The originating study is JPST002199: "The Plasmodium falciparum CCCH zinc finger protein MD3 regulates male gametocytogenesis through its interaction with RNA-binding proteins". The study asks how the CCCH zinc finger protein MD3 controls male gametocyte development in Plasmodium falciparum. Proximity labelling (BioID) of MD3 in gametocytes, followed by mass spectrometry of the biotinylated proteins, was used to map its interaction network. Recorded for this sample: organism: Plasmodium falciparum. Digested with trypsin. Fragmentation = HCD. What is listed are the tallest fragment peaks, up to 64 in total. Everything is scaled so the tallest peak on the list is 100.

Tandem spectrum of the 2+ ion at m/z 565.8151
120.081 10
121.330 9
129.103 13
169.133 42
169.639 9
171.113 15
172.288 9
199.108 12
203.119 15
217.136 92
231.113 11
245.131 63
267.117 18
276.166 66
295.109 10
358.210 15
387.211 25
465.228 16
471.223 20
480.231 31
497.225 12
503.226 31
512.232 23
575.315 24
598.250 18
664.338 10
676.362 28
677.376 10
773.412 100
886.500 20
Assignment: IMLPTAIDTR (0.99)
Modifications: none
Chemical formula: C49H87N13O15S
Explained intensity: 59%
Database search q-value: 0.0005
Observed mass: 1129.616 Da
Ion assignments:
  171.113 int PT-CO
  199.108 int PT
  217.136 a2
  245.131 b2
  276.166 y2
  358.210 b3
  387.211 y7++
  575.315 y5
  676.362 y6
  773.412 y7
  886.500 y8